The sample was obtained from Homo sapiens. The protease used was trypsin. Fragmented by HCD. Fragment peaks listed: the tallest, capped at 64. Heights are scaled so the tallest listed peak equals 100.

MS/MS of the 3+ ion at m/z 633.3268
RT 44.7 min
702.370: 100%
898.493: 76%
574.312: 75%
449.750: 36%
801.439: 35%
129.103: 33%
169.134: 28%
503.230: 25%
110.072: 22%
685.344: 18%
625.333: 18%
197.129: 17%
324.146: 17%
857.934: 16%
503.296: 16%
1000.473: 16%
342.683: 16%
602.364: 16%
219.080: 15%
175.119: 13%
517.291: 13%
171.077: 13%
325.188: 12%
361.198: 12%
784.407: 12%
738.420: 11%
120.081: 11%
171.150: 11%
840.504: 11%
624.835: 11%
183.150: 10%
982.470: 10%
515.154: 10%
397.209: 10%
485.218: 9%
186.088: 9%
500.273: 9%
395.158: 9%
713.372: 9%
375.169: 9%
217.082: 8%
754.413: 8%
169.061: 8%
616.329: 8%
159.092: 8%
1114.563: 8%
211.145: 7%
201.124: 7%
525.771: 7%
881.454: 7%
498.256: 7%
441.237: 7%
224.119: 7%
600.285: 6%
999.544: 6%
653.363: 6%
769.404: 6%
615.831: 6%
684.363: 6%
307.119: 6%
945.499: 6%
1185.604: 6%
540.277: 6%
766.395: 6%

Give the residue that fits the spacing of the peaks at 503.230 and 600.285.
The peaks are 97.055 apart, matching proline (P) with residue mass 97.053.

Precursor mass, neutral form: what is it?
With 1.00728 as the proton mass, (m/z − 1.00728) × 3 = 1896.959 Da.

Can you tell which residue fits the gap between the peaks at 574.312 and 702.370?
gap=128.058; residue=glutamine (Q); residue mass=128.059

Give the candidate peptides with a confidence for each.
1. N[Deamidated]MKQPLADTPVQGGVWR (prob. 0.95)
2. NMKQ[Deamidated]PLADTPVQGGVWR (prob. 0.05)
These differ only in where the modification sits.

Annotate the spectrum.
y6 at 702.370, y8 at 898.493, y5 at 574.312, y8^2 at 449.750, y7 at 801.439, internal PV-28 at 169.134, b4 at 503.230, y6-17 at 685.344, internal PV at 197.129, b9 at 1000.473, a2 at 219.080, y1 at 175.119, y4 at 517.291, internal PVQ at 325.188, y2 at 361.198, b7 at 784.407, internal PL-28 at 183.150, b9-18 at 982.470, internal PLAD at 397.209, b4-18 at 485.218, internal QG at 186.088, y9^2 at 500.273, b6 at 713.372, b3 at 375.169, internal DT at 217.082, W immonium at 159.092, y10 at 1114.563, internal PL at 211.145, y8-17 at 881.454, internal PLADT at 498.256, y8-17^2 at 441.237, b5 at 600.285, y9 at 999.544, y11 at 1185.604, b7-18 at 766.395

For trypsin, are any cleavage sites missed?
The chain stayed uncut after K3, which makes 1.

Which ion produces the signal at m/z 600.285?
The ion b5 accounts for m/z 600.285: the first 5 residues (NMKQP), charge 1+.